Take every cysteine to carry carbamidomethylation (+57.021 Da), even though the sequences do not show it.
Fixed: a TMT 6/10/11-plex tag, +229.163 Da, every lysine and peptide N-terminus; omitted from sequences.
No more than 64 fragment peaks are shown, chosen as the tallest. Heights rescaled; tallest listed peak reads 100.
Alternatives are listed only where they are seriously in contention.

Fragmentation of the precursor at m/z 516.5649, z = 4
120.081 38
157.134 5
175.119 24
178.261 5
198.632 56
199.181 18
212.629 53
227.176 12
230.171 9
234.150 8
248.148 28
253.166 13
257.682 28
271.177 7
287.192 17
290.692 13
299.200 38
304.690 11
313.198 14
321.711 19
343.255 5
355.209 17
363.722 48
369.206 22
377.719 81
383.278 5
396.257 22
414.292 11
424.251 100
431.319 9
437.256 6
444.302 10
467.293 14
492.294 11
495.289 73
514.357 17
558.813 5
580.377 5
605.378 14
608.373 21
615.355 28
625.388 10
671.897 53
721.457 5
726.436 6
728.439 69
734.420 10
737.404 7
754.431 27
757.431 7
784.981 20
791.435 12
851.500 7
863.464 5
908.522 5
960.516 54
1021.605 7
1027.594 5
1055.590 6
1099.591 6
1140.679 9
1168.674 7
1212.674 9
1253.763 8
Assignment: GHALLILRPEELGFLR
Confidence: confident, 99%
Not ruled out: none in contention
Mods: only the fixed ones | Backbone bonds with an ion: 13 of 15 | Protein: ATP-dependent RNA helicase (Ddx18, A0A9J7JSD0) | Residues: 511-526 | Species: Cricetulus griseus | Observed mass: 2062.230 Da
What each peak is:
120.081 38 F immonium
157.134 5 n/a
175.119 24 y1
178.261 5 n/a
198.632 56 n/a
199.181 18 int. LL-CO
212.629 53 b2++
227.176 12 int. LL
230.171 9 whole tag
234.150 8 n/a
248.148 28 b3++
253.166 13 n/a
257.682 28 n/a
271.177 7 y2-NH3
287.192 17 b1
290.692 13 n/a
299.200 38 n/a
304.690 11 b4++
313.198 14 n/a
321.711 19 n/a
343.255 5 n/a
355.209 17 n/a
363.722 48 n/a
369.206 22 n/a
377.719 81 n/a
383.278 5 int. ILR
396.257 22 a2
414.292 11 n/a
424.251 100 b2
431.319 9 n/a
437.256 6 n/a
444.302 10 n/a
467.293 14 a3
492.294 11 y4
495.289 73 b3
514.357 17 n/a
558.813 5 y9++
580.377 5 a4
605.378 14 y5
608.373 21 b4
615.355 28 y10++
625.388 10 n/a
671.897 53 y11++
721.457 5 b5
726.436 6 n/a
728.439 69 y12++
734.420 10 y6
737.404 7 n/a
754.431 27 n/a
757.431 7 n/a
784.981 20 y13++
791.435 12 n/a
851.500 7 n/a
863.464 5 y7
908.522 5 n/a
960.516 54 y8
1021.605 7 n/a
1027.594 5 n/a
1055.590 6 n/a
1099.591 6 y9-NH3
1140.679 9 n/a
1168.674 7 n/a
1212.674 9 y10-NH3
1253.763 8 n/a

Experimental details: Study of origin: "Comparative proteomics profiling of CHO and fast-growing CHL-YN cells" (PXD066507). organism=Cricetulus griseus. Conditions of this sample: tmt channels: CHO-K1-IgG cells, CHL-YN-IgG cells, lung tissue (triplicates); fraction: 24. The protease here was trypsin. Fragmentation was carried out by HCD, with Orbitrap Fusion Lumos as the instrument.